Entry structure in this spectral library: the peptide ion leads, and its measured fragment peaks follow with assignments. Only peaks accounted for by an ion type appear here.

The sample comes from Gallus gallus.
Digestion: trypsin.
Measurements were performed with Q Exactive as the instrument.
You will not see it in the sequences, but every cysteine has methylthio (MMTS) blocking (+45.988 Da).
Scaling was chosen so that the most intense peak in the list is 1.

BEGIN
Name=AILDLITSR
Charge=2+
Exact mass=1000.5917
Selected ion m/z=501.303
M/Z	Rel. Int.	assignment
157.134	1.000	a2
817.478	0.757	y7
704.394	0.563	y6
589.366	0.479	y5
185.130	0.418	b2
476.282	0.248	y4
363.199	0.199	y3
201.123	0.166	int(LD-CO)
175.119	0.122	y1
229.118	0.113	int(LD)
342.202	0.086	int(ILD)
199.180	0.078	int(IL-CO)
346.172	0.063	y3-NH3
262.151	0.048	y2
227.175	0.045	int(IL)
413.237	0.037	b4
215.139	0.029	int(IT)
189.087	0.022	int(TS)
197.128	0.017	int(IT-H2O)
END
How sure: 0.99

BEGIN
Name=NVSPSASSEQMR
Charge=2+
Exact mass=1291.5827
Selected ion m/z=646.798
M/Z	Rel. Int.	assignment
992.447	1.000	y9
186.124	0.712	a2
1079.478	0.693	y10
214.119	0.581	b2
895.393	0.338	y8
496.727	0.287	y9^2
737.326	0.245	y6
175.118	0.227	y1
808.361	0.201	y7
301.151	0.155	b3
101.071	0.078	immonium Q
540.243	0.070	y10^2
974.435	0.069	y9-H2O
284.124	0.065	b3-NH3
1061.463	0.057	y10-H2O
434.221	0.046	y3
104.054	0.035	immonium M
272.127	0.033	int(SPS)
END
How sure: 0.99

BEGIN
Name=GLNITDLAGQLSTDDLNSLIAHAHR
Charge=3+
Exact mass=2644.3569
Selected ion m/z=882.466
M/Z	Rel. Int.	assignment
1124.570	1.000	y21^2
924.470	0.910	y17^2
285.155	0.886	b3
959.992	0.683	y18^2
175.121	0.577	y1
591.311	0.572	y5
171.112	0.568	b2
110.072	0.480	immonium H
143.118	0.463	a2
1074.047	0.440	y20^2
520.273	0.403	y4
1016.524	0.375	y19^2
831.927	0.348	y15^2
1361.704	0.338	y12
383.217	0.326	y3
704.400	0.323	y6
1018.554	0.321	y9
775.382	0.314	y14^2
1115.569	0.313	y21-H2O^2
312.182	0.234	y2
1246.641	0.234	y11
1462.720	0.233	y13
END
How sure: 0.90

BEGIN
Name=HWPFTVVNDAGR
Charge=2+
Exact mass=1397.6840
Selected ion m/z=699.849
M/Z	Rel. Int.	assignment
1075.553	1.000	y10
296.151	0.611	a2
324.146	0.497	b2
110.072	0.413	immonium H
159.091	0.152	immonium W
303.176	0.142	y3
120.081	0.077	immonium F
175.119	0.066	y1
831.432	0.065	y8
978.497	0.056	y9
1058.538	0.049	y10-NH3
1261.638	0.047	y11
631.317	0.037	y6
306.132	0.028	b2-H2O
245.129	0.023	int(PF)
201.122	0.023	int(TV)
217.133	0.023	int(PF-CO)
730.383	0.022	y7
357.178	0.018	y7-NH3^2
515.222	0.016	y5-NH3
112.088	0.012	immonium R-NH3
END
How sure: 0.99

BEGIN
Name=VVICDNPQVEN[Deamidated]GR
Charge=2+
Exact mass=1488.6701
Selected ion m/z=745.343
M/Z	Rel. Int.	assignment
232.139	1.000	y2
800.389	0.892	y7
1178.455	0.640	y10
1291.542	0.503	y11
175.119	0.320	y1
347.167	0.312	y3
476.210	0.297	y4
1029.455	0.288	y9
400.698	0.202	y7^2
575.276	0.165	y5
378.113	0.148	int(ICD)
312.228	0.112	b3
102.055	0.109	immonium E
458.203	0.082	y4-H2O
END
How sure: 0.99